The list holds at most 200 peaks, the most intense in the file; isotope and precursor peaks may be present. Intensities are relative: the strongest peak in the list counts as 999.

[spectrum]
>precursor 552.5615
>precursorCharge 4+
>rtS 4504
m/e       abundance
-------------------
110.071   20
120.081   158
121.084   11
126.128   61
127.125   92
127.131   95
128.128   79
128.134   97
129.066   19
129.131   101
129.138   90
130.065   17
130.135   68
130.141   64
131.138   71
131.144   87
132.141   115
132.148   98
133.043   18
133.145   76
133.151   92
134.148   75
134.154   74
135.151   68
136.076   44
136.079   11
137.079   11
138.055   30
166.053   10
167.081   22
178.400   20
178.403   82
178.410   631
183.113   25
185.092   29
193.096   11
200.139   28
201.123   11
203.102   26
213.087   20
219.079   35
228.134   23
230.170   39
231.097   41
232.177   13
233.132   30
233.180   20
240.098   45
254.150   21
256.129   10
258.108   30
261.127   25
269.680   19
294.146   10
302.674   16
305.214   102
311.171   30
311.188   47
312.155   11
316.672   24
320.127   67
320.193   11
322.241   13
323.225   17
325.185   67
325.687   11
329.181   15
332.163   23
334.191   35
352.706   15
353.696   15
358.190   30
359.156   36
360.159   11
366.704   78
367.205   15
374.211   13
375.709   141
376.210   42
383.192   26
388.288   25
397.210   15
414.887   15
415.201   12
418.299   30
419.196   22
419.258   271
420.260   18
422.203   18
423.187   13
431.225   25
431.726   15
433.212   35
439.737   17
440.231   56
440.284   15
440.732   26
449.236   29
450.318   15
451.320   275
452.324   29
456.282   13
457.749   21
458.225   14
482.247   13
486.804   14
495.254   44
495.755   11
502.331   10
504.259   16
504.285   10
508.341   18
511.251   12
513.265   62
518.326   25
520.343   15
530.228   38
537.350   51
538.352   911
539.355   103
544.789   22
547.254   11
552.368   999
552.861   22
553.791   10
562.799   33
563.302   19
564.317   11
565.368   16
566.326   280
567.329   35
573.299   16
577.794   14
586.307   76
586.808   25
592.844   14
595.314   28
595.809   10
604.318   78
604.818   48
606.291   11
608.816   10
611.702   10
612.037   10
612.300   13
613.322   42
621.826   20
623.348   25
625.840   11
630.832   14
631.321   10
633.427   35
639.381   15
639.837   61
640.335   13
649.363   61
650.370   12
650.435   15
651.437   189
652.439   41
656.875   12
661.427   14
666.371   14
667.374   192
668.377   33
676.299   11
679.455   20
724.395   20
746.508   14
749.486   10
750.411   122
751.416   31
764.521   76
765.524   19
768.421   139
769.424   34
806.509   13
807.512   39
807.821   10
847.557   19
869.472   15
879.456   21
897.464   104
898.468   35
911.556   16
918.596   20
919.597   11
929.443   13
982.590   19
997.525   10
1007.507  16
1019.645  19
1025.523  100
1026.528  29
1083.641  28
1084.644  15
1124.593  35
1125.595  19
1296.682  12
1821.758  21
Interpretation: [+304.2071]-NFTTEQVTAM[+15.9949]LLSK[+304.2071]
Confidence: 0.99
Could also be: nothing close
Mods: a TMTpro tag on the N-terminus, oxidation on M10 and a TMTpro tag on K14
Chemical formula: C85[13C]14H165N19[15N]4O30S
Theoretical neutral mass: 2206.2165 Da
Explained intensity: 58%
Backbone bonds with an ion: 13 of 13
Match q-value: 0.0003
Protein's organism: Homo sapiens
Measured neutral mass: 2206.217 Da
Peak labels:
120.081 imm. F
121.084 imm. F 13C
126.128 reporter ion
127.125 reporter ion
127.131 reporter ion
128.128 reporter ion
128.134 reporter ion
129.131 reporter ion
129.138 reporter ion
130.135 reporter ion
130.141 reporter ion
131.138 reporter ion
131.144 reporter ion
132.141 reporter ion
132.148 reporter ion
133.145 reporter ion
133.151 reporter ion
134.148 reporter ion
134.154 reporter ion
135.151 reporter ion
183.113 int(VT-H2O)
185.092 int(TT-H2O)
200.139 int(QV-CO)
201.123 int(VT)
203.102 int(TT)
213.087 int(TE-H2O)
219.079 int(AM[+15.9949])
228.134 int(QV)
231.097 int(TE)
233.132 int(M[+15.9949]L-CO)
240.098 int(EQ-H2O)
258.108 int(EQ)
261.127 int(M[+15.9949]L)
269.680 y2++
305.214 tag ion
311.171 int(QVT-H2O)
320.127 int(TAM[+15.9949])
329.181 int(QVT)
332.163 int(AM[+15.9949]L)
359.156 int(TEQ)
360.159 int(TEQ) 13C
374.211 int(M[+15.9949]LL)
419.196 int(VTAM[+15.9949])
419.258 b1
420.260 b1 13C
433.212 int(TAM[+15.9949]L)
451.320 y1
452.324 y1 13C
456.282 y5++
458.225 int(TEQV)
520.343 y2-H2O
538.352 y2
539.355 y2 13C
566.326 b2
567.329 b2 13C
633.427 y3-H2O
639.381 a3
649.363 b3-H2O
650.370 b3-H2O 13C
651.437 y3
652.439 y3 13C
667.374 b3
668.377 b3 13C
746.508 y4-H2O
750.411 b4-H2O
751.416 b4-H2O 13C
764.521 y4
765.524 y4 13C
768.421 b4
769.424 b4 13C
847.557 y5-CH4SO
869.472 a5
879.456 b5-H2O
897.464 b5
898.468 b5 13C
911.556 y5
918.596 y6-CH4SO
919.597 y6-CH4SO 13C
982.590 y6
997.525 a6
1007.507 b6-H2O
1019.645 y7-CH4SO
1025.523 b6
1026.528 b6 13C
1083.641 y7
1084.644 y7 13C
1124.593 b7
1125.595 b7 13C
1296.682 b9

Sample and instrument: The sample originates from Homo sapiens. Sample details: strain: HCT116; material: cell lysate; extract: soluble fraction after 48-58 °C heat gradient; multiplexed treatments: water control, O-acetyl-ADP-ribose, ADP-ribose, nicotinamide, NAD, AMP (1 mM each). The digesting enzyme was trypsin. Instrument used: Orbitrap Fusion Lumos. Fragmentation used: HCD.